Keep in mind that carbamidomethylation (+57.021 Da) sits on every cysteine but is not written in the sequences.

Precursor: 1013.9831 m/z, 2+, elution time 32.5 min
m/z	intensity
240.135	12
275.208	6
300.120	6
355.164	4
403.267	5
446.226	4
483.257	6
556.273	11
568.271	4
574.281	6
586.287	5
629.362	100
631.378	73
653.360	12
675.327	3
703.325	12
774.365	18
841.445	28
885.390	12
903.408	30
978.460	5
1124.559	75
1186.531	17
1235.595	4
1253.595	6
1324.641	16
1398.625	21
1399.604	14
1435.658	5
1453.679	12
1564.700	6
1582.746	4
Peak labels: {"y2": 275.208, "y3": 403.267, "y5": 629.362, "y7": 841.445, "y10": 1124.559, "y11": 1253.595, "y12": 1324.641, "y13": 1453.679, "b4": 446.226, "b5": 574.281, "b6": 703.325, "b7": 774.365, "b8": 903.408, "b11": 1186.531, "y11-18": 1235.595, "y13-18": 1435.658, "y14-17": 1564.700, "b3-18": 300.120, "b5-18": 556.273, "b8-18": 885.390, "a6": 675.327, "internal PEQ": 355.164, "internal PEQK": 483.257}
Interpretation: STEKQEAEPGEPDPEQKK
Certainty: 99%
Competing matches: none in contention
Modifications: none | Elemental formula: C84H135N23O35 | Theoretical neutral mass: 2025.9491 Da | Mass error: +1.3 ppm | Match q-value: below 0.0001 | Order not shown by the fragments: S1-K4, P9-E11, P12-D13, P14-E15

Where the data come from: Sample species: Mus musculus. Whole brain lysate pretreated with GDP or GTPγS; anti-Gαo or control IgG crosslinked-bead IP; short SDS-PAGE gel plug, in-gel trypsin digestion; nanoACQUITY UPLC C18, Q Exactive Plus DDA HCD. Experimental condition: material: whole brain lysate immunoprecipitate; treatment: control IgG IP; extract: gel plug in-gel tryptic digest. The protein sample was treated with trypsin for digestion. Recorded on Q Exactive Plus.